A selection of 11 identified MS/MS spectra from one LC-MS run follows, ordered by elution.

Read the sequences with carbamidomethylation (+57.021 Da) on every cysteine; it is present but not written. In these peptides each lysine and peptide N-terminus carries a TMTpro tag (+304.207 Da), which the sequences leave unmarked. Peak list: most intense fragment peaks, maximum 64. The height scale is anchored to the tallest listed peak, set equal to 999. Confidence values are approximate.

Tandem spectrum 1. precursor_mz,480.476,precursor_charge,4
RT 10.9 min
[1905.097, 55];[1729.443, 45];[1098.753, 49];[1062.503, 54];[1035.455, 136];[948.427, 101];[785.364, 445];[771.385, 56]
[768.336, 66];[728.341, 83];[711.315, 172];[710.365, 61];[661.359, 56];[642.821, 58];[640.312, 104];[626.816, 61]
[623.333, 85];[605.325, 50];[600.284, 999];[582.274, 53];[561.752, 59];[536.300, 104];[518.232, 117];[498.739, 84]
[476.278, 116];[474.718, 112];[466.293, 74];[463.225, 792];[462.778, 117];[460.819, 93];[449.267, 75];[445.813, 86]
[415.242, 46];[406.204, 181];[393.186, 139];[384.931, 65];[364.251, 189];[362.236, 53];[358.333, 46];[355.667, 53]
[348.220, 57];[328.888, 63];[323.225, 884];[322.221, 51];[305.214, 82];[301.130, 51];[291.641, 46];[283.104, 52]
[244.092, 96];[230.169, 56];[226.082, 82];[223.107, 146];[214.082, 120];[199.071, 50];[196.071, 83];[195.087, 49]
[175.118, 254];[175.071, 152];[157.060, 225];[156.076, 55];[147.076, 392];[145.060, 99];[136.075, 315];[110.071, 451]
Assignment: SSSGSSSSYGQHGSGSR
Posterior probability: 0.99
Other possibilities: none in contention
Modifications: only the fixed ones
Chemical formula: C69[13C]7H120N24[15N]2O32
Protein match: Hornerin (HRNR, Q86YZ3)
Order taken from the database: S1-G4, S14-S16
Peak annotations:
m/z 110.071: Imm-H
m/z 136.075: Imm-Y
m/z 145.060: internal SG
m/z 147.076: internal SS-CO
m/z 157.060: internal SS-H2O
m/z 175.071: internal SS
m/z 175.118: y(1)
m/z 195.087: internal HG
m/z 291.641: y(6)-H2O++
m/z 305.214: whole tag
m/z 355.667: y(7)-H2O++
m/z 364.251: a(1)
m/z 393.186: y(8)++
m/z 406.204: y(4)
m/z 463.225: y(5)
m/z 474.718: y(9)++
m/z 518.232: y(10)++
m/z 561.752: y(11)++
m/z 582.274: y(6)-H2O
m/z 600.284: y(6)
m/z 605.325: b(4)-H2O
m/z 623.333: b(4)
m/z 710.365: b(5)
m/z 711.315: y(7)-NH3
m/z 728.341: y(7)
m/z 768.336: y(8)-NH3
m/z 785.364: y(8)
m/z 948.427: y(9)
m/z 1035.455: y(10)

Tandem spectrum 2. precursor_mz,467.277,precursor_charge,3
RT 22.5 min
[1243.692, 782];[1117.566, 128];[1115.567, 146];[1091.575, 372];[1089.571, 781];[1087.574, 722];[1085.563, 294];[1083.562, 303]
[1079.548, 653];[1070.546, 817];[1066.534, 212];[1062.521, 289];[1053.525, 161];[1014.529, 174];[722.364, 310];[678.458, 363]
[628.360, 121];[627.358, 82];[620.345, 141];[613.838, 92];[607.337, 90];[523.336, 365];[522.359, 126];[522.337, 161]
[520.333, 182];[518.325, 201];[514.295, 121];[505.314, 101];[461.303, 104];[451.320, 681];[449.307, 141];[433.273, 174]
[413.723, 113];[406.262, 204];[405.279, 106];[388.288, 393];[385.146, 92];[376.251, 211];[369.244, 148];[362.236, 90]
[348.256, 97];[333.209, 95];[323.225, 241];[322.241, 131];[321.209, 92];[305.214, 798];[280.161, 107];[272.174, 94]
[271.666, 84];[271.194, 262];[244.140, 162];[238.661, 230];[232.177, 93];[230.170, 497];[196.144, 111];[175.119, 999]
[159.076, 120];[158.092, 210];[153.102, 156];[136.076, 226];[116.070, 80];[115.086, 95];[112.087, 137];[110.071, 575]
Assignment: TSNDAKR
Posterior probability: 0.85
Other possibilities: something else (0.15)
Modifications: only the fixed ones
Chemical formula: C46[13C]14H104N14[15N]4O19
Protein match: Protein disulfide-isomerase A4 (Pdia4, P08003)
Order taken from the database: S2-N3, A5-K6
Peak annotations:
m/z 112.087: Imm-R-NH3
m/z 158.092: y(1)-NH3
m/z 175.119: y(1)
m/z 305.214: whole tag
m/z 406.262: b(1)
m/z 607.337: b(3)
m/z 678.458: y(3)
m/z 722.364: b(4)

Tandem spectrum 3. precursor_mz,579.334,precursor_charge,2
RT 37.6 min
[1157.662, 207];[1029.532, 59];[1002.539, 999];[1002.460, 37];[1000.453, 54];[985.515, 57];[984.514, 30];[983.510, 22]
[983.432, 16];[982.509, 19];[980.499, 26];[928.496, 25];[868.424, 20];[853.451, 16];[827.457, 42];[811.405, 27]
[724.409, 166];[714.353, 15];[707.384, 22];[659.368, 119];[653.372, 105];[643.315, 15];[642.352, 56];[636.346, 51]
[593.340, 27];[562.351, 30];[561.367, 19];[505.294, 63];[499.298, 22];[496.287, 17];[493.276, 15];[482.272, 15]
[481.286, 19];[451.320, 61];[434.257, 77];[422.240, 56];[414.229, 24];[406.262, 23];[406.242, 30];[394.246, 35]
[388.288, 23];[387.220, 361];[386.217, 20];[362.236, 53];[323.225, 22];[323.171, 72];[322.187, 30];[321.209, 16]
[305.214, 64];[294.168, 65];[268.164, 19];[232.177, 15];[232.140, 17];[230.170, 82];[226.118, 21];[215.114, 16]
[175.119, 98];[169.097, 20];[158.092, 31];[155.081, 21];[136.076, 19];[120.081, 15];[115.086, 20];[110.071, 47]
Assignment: EAPGPAVGR
Posterior probability: 0.99
Other possibilities: none in contention
Modifications: only the fixed ones
Chemical formula: C44[13C]7H85N13[15N]2O15
Protein match: Leucine-zipper-like transcriptional regulator 1 (Lztr1, Q9CQ33)
Order taken from the database: P3-G4, P5-A6
Peak annotations:
m/z 158.092: y(1)-NH3
m/z 175.119: y(1)
m/z 215.114: y(2)-NH3
m/z 226.118: internal APG
m/z 232.140: y(2)
m/z 268.164: internal PAV
m/z 305.214: whole tag
m/z 323.171: internal APGP
m/z 406.262: a(1)
m/z 422.240: internal PGPAV
m/z 434.257: b(1)
m/z 482.272: y(5)-NH3
m/z 499.298: y(5)
m/z 505.294: b(2)
m/z 636.346: y(7)-NH3
m/z 653.372: y(7)
m/z 659.368: b(4)
m/z 707.384: y(8)-NH3
m/z 724.409: y(8)
m/z 827.457: b(6)
m/z 1157.662: precursor

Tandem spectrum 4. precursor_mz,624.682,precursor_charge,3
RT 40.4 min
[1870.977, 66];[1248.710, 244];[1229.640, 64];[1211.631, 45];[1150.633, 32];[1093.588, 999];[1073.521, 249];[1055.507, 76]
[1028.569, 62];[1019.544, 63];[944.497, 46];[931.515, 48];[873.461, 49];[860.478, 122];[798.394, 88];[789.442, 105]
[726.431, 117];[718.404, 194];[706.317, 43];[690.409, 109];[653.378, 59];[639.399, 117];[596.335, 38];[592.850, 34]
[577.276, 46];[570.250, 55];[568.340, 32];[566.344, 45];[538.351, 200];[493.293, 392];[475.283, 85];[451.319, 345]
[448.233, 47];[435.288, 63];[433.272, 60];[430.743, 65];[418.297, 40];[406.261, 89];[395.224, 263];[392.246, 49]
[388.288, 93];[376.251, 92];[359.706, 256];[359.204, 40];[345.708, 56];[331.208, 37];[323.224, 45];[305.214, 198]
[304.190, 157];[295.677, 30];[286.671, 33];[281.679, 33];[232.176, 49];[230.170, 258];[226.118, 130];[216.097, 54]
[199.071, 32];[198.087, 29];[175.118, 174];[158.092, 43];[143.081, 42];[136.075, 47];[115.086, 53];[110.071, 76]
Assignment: TSPQAAASQSTSK
Posterior probability: 0.99
Other possibilities: none in contention
Modifications: only the fixed ones
Chemical formula: C66[13C]14H136N18[15N]4O28
Protein match: Transmembrane protein 131 (Tmem131, O70472)
Order taken from the database: P3-Q4, S8-Q9
Peak annotations:
m/z 305.214: whole tag
m/z 406.261: b(1)
m/z 451.319: y(1)
m/z 475.283: b(2)-H2O
m/z 493.293: b(2)
m/z 538.351: y(2)
m/z 639.399: y(3)
m/z 690.409: a(4)
m/z 718.404: b(4)
m/z 726.431: y(4)
m/z 789.442: b(5)
m/z 860.478: b(6)
m/z 931.515: b(7)

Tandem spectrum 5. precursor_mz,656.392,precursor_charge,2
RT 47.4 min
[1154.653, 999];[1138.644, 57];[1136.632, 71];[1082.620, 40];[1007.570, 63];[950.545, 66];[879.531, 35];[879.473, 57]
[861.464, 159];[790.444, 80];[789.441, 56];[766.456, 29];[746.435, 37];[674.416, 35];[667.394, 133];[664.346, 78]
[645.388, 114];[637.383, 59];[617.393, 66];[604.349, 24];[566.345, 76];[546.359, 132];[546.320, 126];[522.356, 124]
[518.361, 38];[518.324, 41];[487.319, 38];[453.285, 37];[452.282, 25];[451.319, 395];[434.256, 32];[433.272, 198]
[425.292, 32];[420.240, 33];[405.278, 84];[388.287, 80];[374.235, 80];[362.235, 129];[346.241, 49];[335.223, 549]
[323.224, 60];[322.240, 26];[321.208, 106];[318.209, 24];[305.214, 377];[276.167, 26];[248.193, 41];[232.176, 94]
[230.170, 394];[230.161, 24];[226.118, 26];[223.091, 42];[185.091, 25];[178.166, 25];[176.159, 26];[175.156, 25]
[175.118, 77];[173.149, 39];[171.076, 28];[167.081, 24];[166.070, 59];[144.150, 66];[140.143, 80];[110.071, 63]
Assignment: GPSVTDK
Posterior probability: 0.98
Other possibilities: none in contention
Modifications: only the fixed ones
Chemical formula: C45[13C]14H100N10[15N]4O18
Protein match: Peptidyl-prolyl cis-trans isomerase C (Ppic, P30412)
Order taken from the database: P2-S3
Peak annotations:
m/z 305.214: whole tag
m/z 362.235: b(1)
m/z 451.319: y(1)
m/z 518.324: a(3)
m/z 546.320: b(3)
m/z 566.345: y(2)
m/z 617.393: a(4)
m/z 645.388: b(4)
m/z 667.394: y(3)
m/z 746.435: b(5)
m/z 766.456: y(4)
m/z 861.464: b(6)
m/z 950.545: y(6)

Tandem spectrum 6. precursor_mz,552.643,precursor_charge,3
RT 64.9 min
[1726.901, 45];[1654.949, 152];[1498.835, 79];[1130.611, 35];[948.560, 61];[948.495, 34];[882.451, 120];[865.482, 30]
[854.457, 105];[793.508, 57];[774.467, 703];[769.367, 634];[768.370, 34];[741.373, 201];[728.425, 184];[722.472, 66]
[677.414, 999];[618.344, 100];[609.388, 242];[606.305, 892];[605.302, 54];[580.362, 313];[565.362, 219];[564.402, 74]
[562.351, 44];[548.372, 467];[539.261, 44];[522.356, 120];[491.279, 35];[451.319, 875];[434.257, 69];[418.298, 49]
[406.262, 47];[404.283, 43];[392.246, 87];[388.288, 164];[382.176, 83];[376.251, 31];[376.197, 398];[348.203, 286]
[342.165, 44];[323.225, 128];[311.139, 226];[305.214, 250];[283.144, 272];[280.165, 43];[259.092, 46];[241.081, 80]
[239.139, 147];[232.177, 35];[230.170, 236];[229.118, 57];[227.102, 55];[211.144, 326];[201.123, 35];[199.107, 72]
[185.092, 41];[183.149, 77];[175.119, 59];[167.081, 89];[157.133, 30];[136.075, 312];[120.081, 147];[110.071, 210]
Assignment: EGDYIPPEK
Posterior probability: 0.99
Other possibilities: none in contention
Modifications: only the fixed ones
Chemical formula: C63[13C]14H120N12[15N]4O23
Protein match: Pescadillo homolog (Pes1, Q9EQ61)
Order taken from the database: none
Peak annotations:
m/z 136.075: Imm-Y
m/z 183.149: internal IP-CO
m/z 199.107: internal PE-CO
m/z 211.144: internal IP
m/z 227.102: internal PE
m/z 305.214: whole tag
m/z 406.262: a(1)
m/z 434.257: b(1)
m/z 451.319: y(1)
m/z 491.279: b(2)
m/z 562.351: y(2)-H2O
m/z 580.362: y(2)
m/z 606.305: b(3)
m/z 677.414: y(3)
m/z 741.373: a(4)
m/z 769.367: b(4)
m/z 774.467: y(4)
m/z 854.457: a(5)
m/z 882.451: b(5)

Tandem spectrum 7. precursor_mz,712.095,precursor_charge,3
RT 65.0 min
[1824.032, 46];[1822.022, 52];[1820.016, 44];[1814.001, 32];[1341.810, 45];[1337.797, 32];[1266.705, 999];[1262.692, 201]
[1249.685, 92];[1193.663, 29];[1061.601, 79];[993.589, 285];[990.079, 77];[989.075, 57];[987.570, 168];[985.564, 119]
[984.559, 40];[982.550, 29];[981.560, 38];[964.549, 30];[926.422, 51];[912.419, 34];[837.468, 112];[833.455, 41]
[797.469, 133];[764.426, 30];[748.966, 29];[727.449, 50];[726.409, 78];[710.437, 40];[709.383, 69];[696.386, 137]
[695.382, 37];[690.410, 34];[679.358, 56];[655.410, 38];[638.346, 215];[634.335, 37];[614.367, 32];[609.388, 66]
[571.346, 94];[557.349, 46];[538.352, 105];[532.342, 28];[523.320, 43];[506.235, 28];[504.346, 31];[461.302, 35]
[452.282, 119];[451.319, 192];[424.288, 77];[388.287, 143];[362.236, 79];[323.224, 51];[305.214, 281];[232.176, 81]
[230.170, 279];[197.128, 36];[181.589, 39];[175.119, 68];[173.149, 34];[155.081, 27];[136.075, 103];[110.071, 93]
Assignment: FADAKPVSTASK
Posterior probability: 0.99
Other possibilities: none in contention
Modifications: only the fixed ones
Chemical formula: C78[13C]21H163N17[15N]6O27
Protein match: Cytoskeleton-associated protein 2 (Ckap2, Q3V1H1)
Order taken from the database: P6-V7
Peak annotations:
m/z 305.214: whole tag
m/z 424.288: a(1)
m/z 451.319: y(1)
m/z 452.282: b(1)
m/z 523.320: b(2)
m/z 538.352: y(2)
m/z 571.346: b(5)++
m/z 609.388: y(3)
m/z 638.346: b(3)
m/z 690.410: internal ADAK
m/z 709.383: b(4)
m/z 710.437: y(4)
m/z 748.966: y(9)++
m/z 797.469: y(5)
m/z 993.589: y(7)
m/z 1337.797: b(7)

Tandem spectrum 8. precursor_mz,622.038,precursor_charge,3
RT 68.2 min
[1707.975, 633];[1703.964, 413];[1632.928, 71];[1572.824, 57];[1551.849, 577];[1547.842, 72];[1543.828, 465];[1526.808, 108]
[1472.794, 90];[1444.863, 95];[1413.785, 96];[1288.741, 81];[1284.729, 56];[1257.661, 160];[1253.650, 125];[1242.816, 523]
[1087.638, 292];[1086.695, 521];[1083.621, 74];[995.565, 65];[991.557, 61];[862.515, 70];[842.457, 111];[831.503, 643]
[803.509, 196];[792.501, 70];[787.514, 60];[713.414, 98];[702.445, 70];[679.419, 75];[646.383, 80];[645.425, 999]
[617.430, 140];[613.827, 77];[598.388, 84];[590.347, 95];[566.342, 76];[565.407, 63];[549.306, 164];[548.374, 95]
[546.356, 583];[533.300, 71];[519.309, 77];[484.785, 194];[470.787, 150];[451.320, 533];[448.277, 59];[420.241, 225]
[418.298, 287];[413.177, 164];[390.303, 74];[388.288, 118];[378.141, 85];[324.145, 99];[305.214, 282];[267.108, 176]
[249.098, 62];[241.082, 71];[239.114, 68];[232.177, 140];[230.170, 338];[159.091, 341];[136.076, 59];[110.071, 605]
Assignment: DVAKEFDK
Posterior probability: 0.90
Other possibilities: none in contention
Modifications: only the fixed ones
Chemical formula: C66[13C]21H141N13[15N]6O24
Protein match: Reticulocalbin-3 (Rcn3, Q8BH97)
Order taken from the database: none
Peak annotations:
m/z 305.214: whole tag
m/z 420.241: b(1)
m/z 451.320: y(1)
m/z 519.309: b(2)
m/z 566.342: y(2)
m/z 590.347: b(3)
m/z 713.414: y(3)
m/z 842.457: y(4)
m/z 1413.785: b(7)
m/z 1444.863: y(7)

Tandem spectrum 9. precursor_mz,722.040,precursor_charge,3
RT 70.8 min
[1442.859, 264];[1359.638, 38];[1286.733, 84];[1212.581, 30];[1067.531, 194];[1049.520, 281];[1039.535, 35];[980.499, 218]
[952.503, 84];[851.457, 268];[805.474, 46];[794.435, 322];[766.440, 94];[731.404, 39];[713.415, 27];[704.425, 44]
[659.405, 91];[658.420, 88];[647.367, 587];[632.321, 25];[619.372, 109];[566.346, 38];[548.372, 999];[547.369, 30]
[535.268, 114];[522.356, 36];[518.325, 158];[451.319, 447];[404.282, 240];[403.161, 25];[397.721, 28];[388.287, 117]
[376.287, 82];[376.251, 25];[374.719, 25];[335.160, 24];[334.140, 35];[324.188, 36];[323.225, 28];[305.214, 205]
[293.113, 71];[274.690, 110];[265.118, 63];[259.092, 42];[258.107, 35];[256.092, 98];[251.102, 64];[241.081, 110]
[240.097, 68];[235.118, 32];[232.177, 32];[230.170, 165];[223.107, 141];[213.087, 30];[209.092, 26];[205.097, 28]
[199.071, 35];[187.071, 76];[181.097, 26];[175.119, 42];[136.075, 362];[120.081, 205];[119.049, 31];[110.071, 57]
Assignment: VNEFGESYEEQPK
Posterior probability: 0.99
Other possibilities: none in contention
Modifications: only the fixed ones
Chemical formula: C84[13C]14H148N18[15N]4O32
Protein match: Lipid scramblase CLPTM1L (Clptm1l, Q8BXA5)
Order taken from the database: Y8-E9, E10-Q11
Peak annotations:
m/z 120.081: Imm-F
m/z 136.075: Imm-Y
m/z 187.071: internal GE
m/z 205.097: internal FG
m/z 223.107: internal SY-CO
m/z 240.097: internal EQ-H2O
m/z 241.081: internal EE-H2O
m/z 251.102: internal SY
m/z 258.107: internal EQ
m/z 259.092: internal EE
m/z 265.118: internal YE-CO
m/z 274.690: y(2)++
m/z 293.113: internal YE
m/z 305.214: whole tag
m/z 334.140: internal EFG
m/z 376.287: a(1)
m/z 404.282: b(1)
m/z 451.319: y(1)
m/z 518.325: b(2)
m/z 548.372: y(2)
m/z 619.372: a(3)
m/z 647.367: b(3)
m/z 658.420: y(3)-H2O
m/z 659.405: y(3)-NH3
m/z 766.440: a(4)
m/z 794.435: b(4)
m/z 805.474: y(4)
m/z 851.457: b(5)
m/z 952.503: a(6)
m/z 980.499: b(6)
m/z 1039.535: a(7)
m/z 1049.520: b(7)-H2O
m/z 1067.531: b(7)
m/z 1212.581: b(8)-H2O
m/z 1359.638: b(9)

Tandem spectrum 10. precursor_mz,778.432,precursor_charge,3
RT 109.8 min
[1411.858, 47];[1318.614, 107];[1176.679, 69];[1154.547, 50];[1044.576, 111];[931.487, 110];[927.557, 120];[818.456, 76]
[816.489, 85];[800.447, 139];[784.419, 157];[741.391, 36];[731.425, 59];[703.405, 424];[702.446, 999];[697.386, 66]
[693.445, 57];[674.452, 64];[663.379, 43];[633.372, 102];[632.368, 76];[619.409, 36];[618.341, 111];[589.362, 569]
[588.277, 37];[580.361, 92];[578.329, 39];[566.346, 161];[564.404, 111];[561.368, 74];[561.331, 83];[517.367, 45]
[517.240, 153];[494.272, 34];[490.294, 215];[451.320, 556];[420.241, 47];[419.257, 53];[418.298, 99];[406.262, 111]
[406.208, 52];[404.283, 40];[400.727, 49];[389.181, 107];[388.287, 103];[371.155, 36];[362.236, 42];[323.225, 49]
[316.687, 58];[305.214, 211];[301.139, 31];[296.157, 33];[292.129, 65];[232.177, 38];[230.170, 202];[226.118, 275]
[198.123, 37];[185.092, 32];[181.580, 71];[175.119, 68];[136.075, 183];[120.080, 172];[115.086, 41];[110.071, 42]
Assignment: NAVIPQYQALFSMDK
Posterior probability: 0.99
Other possibilities: none in contention
Modifications: only the fixed ones
Chemical formula: C94[13C]14H171N21[15N]4O29S
Protein match: ATP-dependent clpX-like chaperone, mitochondrial (Clpx, Q9JHS4)
Order taken from the database: P5-Q6, Y7-A9
Peak annotations:
m/z 120.080: Imm-F
m/z 136.075: Imm-Y
m/z 198.123: internal PQ-CO
m/z 226.118: internal PQ
m/z 292.129: internal QY
m/z 305.214: whole tag
m/z 389.181: internal PQY
m/z 419.257: b(1)
m/z 451.320: y(1)
m/z 490.294: b(2)
m/z 517.240: internal PQYQ
m/z 561.368: a(3)
m/z 566.346: y(2)
m/z 588.277: internal PQYQA
m/z 589.362: b(3)
m/z 674.452: a(4)
m/z 697.386: y(3)
m/z 702.446: b(4)
m/z 784.419: y(4)
m/z 927.557: b(6)
m/z 931.487: y(5)
m/z 1044.576: y(6)
Another precursor seems to contribute: GAQAAIVVYDITNTDTFAR, charge 3, m/z 777.42; its peaks: y(1) 175.119, y(4) 494.272, b(3) 561.331, b(4) 632.368, b(5) 703.405, b(6) 816.489

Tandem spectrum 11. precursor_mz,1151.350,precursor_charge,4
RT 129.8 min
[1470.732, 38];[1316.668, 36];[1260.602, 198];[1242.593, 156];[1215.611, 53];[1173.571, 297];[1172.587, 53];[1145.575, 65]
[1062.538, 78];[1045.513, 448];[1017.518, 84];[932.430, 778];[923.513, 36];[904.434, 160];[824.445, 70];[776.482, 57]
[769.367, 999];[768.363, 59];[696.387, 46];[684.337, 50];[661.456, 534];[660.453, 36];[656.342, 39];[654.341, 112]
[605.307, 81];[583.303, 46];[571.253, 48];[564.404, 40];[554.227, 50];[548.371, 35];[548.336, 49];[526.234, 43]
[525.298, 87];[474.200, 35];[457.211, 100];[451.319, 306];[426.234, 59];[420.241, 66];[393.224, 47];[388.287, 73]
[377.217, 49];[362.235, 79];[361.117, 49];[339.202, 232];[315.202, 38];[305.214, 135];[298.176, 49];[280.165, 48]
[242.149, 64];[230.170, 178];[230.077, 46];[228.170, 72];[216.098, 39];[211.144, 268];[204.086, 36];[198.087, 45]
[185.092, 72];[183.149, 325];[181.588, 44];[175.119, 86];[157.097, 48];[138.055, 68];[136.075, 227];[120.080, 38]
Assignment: GYEDYLQSPLQPLMDNLESQTYEVFEKDPIK
Posterior probability: 0.90
Other possibilities: none in contention
Modifications: only the fixed ones
Chemical formula: C190[13C]21H324N40[15N]6O65S
Protein match: Protein arginine N-methyltransferase 5 (Prmt5, Q8CIG8)
Order taken from the database: P9-L10, Q11-K27
Peak annotations:
m/z 120.080: Imm-F
m/z 136.075: Imm-Y
m/z 157.097: internal SP-CO
m/z 183.149: internal PL-CO
m/z 185.092: internal SP
m/z 198.087: internal QS-H2O
m/z 211.144: internal PL
m/z 216.098: internal QS
m/z 230.077: internal DN
m/z 242.149: internal LQ
m/z 280.165: internal SPL-H2O
m/z 298.176: internal SPL
m/z 305.214: whole tag
m/z 339.202: internal PLQ
m/z 361.117: internal MDN
m/z 362.235: b(1)
m/z 426.234: internal LQSP
m/z 451.319: y(1)
m/z 457.211: internal PLMD
m/z 474.200: internal LMDN
m/z 525.298: b(2)
m/z 548.336: internal KD
m/z 564.404: y(2)
m/z 571.253: internal PLMDN
m/z 654.341: b(3)
m/z 661.456: y(3)
m/z 684.337: internal PLMDNL
m/z 769.367: b(4)
m/z 776.482: y(4)
m/z 824.445: internal FEKD
m/z 904.434: a(5)
m/z 932.430: b(5)
m/z 1017.518: a(6)
m/z 1045.513: b(6)
m/z 1145.575: a(7)
m/z 1173.571: b(7)
m/z 1242.593: b(8)-H2O
m/z 1260.602: b(8)
m/z 1470.732: b(10)

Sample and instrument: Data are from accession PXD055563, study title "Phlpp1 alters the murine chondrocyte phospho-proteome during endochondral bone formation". Material from Mus musculus was analysed. Digestion: trypsin. Run on Orbitrap Fusion Lumos.